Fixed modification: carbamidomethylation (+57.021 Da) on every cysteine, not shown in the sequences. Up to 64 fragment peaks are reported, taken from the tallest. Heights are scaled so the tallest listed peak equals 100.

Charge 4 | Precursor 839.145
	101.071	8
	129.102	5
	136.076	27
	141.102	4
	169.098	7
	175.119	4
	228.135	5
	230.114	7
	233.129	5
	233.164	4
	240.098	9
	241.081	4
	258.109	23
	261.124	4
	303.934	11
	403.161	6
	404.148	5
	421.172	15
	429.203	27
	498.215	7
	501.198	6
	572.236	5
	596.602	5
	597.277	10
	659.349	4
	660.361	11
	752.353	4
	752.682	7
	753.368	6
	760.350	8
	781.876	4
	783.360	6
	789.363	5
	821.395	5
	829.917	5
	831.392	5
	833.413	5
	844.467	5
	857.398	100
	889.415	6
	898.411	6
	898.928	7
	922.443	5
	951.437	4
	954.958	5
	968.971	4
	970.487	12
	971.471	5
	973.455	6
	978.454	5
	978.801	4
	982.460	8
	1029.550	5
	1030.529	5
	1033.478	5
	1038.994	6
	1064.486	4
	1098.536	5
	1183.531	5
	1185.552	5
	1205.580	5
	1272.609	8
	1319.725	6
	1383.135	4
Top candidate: QEYPAPSPVN(deam)SHVSSHSLYSSQLPYVCYR (low, 60%); alternatively QEYPAPSPVNSHVSSHSLYSSQLPYVCYR picked at isotope +1 (very low, 15%)
Assigned peaks, assuming the first:
	101.071	8 <a1>
	129.102	5 <?>
	136.076	27 <immonium Y>
	141.102	4 <internal PA-CO>
	169.098	7 <internal PA>
	175.119	4 <y1>
	228.135	5 <?>
	230.114	7 <a2>
	233.129	5 <internal YP-CO>
	233.164	4 <?>
	240.098	9 <b2-H2O>
	241.081	4 <b2-NH3>
	258.109	23 <b2>
	261.124	4 <internal YP>
	303.934	11 <?>
	403.161	6 <b3-H2O>
	404.148	5 <b3-NH3>
	421.172	15 <b3>
	429.203	27 <y6^2+>
	498.215	7 <y3>
	501.198	6 <b4-NH3>
	572.236	5 <b5-NH3>
	596.602	5 <?>
	597.277	10 <y4>
	659.349	4 <?>
	660.361	11 <?>
	752.353	4 <?>
	752.682	7 <b21^3+>
	753.368	6 <?>
	760.350	8 <y5>
	781.876	4 <?>
	783.360	6 <?>
	789.363	5 <?>
	821.395	5 <?>
	829.917	5 <?>
	831.392	5 <?>
	833.413	5 <?>
	844.467	5 <?>
	857.398	100 <y6>
	889.415	6 <?>
	898.411	6 <?>
	898.928	7 <?>
	922.443	5 <y24^3+>
	951.437	4 <b18-NH3^2+>
	954.958	5 <?>
	968.971	4 <?>
	970.487	12 <y7>
	971.471	5 <?>
	973.455	6 <?>
	978.454	5 <y26^3+>
	978.801	4 <?>
	982.460	8 <?>
	1029.550	5 <?>
	1030.529	5 <?>
	1033.478	5 <?>
	1038.994	6 <?>
	1064.486	4 <?>
	1098.536	5 <y8>
	1183.531	5 <b22-H2O^2+>
	1185.552	5 <y9>
	1205.580	5 <?>
	1272.609	8 <y10>
	1319.725	6 <?>
	1383.135	4 <y24^2+>

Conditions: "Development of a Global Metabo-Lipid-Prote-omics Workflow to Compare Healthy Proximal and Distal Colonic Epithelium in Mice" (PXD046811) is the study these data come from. Sample from Mus musculus. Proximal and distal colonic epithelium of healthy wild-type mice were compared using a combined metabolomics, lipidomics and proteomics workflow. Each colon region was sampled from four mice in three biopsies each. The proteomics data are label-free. Conditions of this sample: genotype: wild type; health: healthy. Protease used: trypsin. Which instrument and fragmentation? Q Exactive HF-X and HCD.